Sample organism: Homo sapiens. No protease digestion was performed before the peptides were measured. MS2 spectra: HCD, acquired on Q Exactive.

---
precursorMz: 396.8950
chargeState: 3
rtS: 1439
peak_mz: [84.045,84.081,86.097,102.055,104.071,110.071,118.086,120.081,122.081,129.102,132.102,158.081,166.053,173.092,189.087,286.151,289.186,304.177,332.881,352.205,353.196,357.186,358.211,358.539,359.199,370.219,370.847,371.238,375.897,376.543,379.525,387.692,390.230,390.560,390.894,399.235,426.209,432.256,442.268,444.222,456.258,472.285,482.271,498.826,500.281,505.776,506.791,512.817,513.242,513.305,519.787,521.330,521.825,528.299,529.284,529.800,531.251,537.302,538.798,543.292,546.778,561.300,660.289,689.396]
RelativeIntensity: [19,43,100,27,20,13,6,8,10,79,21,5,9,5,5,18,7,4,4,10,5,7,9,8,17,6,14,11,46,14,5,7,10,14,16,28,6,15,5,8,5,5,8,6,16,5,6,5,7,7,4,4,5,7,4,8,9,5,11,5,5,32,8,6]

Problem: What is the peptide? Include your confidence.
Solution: RELTKEGRSL
Conf.: firm

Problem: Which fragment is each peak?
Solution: {"132.102": "y1 +L", "432.256": "y4 +GRS", "561.300": "y5 +E", "689.396": "y6 +K", "286.151": "b2 +RE", "399.235": "b3 +L", "500.281": "b4 +T", "358.211": "y3-NH3", "543.292": "y5-H2O", "482.271": "b4-H2O", "371.238": "a3", "472.285": "a4", "390.894": "precursor-H2O+++", "84.045": "immonium E-H2O", "84.081": "immonium K-NH3", "86.097": "immonium L/I", "102.055": "immonium E"}

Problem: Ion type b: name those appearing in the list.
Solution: b2, b3 and b4.